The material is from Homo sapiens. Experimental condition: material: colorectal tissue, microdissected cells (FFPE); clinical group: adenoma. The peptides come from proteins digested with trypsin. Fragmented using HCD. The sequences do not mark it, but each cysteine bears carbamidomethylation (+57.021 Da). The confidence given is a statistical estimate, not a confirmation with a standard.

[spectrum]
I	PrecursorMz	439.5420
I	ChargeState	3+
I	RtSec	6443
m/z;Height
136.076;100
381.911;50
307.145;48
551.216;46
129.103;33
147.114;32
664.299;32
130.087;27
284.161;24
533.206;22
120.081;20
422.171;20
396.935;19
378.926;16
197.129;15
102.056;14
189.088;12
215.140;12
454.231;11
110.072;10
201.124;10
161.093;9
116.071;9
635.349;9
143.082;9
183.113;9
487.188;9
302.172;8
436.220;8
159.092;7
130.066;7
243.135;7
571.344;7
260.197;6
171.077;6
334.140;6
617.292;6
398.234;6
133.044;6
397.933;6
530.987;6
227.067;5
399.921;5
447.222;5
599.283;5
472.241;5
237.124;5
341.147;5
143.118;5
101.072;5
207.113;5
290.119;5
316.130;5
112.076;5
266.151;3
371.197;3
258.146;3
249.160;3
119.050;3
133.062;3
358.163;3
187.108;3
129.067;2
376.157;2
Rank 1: STLSTYLEDCK, probability 0.99
Molecular formula: C55H89N13O22S
Matched intensity: 63%
Bond coverage: 7 of 10
Source protein: COMM domain-containing protein 3 (COMMD3, Q9UBI1)
Protein's organism: Homo sapiens
Observed mass: 1315.604 Da
Assigned peaks: 102.056 [imm. E], 129.103 [y1-H2O], 130.087 [y1-NH3], 133.044 [imm. C(cam)], 136.076 [imm. Y], 147.114 [y1], 161.093 [a2], 171.077 [b2-H2O], 183.113 [int(LS-H2O)], 189.088 [b2], 197.129 [int(TL-H2O)], 201.124 [int(LS)], 215.140 [int(TL)], 243.135 [int(LE)], 284.161 [b3-H2O], 290.119 [y2-NH3], 302.172 [b3], 307.145 [y2], 358.163 [int(LED)], 371.197 [b4-H2O], 422.171 [y3], 472.241 [b5-H2O], 533.206 [y4-H2O], 551.216 [y4], 664.299 [y5]